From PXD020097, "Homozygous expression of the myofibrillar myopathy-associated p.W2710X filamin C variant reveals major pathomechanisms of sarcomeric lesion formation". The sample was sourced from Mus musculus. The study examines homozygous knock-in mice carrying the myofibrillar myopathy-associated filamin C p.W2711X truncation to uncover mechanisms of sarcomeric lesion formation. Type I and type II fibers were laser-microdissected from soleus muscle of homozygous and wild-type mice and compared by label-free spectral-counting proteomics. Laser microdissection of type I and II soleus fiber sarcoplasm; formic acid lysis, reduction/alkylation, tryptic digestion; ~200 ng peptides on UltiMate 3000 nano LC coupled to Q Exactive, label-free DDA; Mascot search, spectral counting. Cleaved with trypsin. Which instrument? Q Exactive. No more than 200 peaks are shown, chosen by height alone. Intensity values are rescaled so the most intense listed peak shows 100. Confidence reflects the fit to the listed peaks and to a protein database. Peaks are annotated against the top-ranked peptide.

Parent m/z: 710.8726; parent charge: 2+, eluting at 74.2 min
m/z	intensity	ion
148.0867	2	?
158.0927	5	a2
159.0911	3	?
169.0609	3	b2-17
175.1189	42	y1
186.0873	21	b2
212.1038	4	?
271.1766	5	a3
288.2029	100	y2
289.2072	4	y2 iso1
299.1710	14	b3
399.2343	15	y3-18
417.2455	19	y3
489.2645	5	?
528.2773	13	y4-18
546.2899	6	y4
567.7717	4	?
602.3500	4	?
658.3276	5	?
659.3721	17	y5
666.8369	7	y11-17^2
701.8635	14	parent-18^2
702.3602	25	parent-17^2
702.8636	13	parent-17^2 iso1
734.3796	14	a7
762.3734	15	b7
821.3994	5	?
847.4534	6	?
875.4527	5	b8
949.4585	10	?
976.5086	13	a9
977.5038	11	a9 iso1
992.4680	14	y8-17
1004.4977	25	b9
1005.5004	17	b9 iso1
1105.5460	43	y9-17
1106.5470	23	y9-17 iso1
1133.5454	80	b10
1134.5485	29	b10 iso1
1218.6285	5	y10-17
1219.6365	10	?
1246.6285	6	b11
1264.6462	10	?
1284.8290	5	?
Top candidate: ANLLQAEIEELR and a sodium ion in place of a proton (+21.982 Da), position not fixed by the fragments (probable)